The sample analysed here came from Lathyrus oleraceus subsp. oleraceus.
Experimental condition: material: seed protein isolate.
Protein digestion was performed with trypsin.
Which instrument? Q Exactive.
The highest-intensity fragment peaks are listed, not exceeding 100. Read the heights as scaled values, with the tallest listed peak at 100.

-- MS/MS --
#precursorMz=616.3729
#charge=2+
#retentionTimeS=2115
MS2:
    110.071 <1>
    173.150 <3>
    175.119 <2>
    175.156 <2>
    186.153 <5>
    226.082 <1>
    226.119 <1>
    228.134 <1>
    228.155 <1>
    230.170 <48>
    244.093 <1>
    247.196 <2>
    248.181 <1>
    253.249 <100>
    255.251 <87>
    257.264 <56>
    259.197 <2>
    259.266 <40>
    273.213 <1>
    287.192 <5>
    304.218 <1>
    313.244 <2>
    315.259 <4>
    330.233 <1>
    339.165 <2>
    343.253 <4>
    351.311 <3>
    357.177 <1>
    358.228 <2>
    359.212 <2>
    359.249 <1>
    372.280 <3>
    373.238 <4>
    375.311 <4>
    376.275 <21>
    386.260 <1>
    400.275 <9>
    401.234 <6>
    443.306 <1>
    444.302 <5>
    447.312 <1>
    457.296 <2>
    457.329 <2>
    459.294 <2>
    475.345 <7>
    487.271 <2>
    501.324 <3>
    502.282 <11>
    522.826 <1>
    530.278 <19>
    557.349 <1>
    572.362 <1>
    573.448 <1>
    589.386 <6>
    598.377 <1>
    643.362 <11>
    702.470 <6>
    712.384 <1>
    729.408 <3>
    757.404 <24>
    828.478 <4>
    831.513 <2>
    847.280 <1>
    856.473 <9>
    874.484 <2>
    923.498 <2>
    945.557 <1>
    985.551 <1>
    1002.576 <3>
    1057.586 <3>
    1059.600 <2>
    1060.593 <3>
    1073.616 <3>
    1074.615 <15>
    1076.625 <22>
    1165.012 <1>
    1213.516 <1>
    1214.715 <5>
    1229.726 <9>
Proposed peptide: [TMT6plex]-GNELNVK[TMT6plex] 0.99
Modified residues: a TMT 6/10/11-plex tag on the N-terminus and a TMT 6/10/11-plex tag on K7
Formula: C48[13C]8H96N12[15N]2O16
Monoisotopic mass: 1230.7338 Da
Share of listed intensity explained: 31%
Bonds covered: 6 of 6
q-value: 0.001
Precursor neutral mass: 1230.731 Da
Matched peaks: 230.170 whole tag | 259.197 a1 | 287.192 b1 | 339.165 int NEL-H2O | 357.177 int NEL | 359.249 y1-NH3 | 373.238 a2 | 376.275 y1 | 401.234 b2 | 475.345 y2 | 502.282 a3 | 530.278 b3 | 572.362 y3-NH3 | 589.386 y3 | 643.362 b4 | 702.470 y4 | 729.408 a5 | 757.404 b5 | 828.478 a6 | 831.513 y5 | 856.473 b6 | 945.557 y6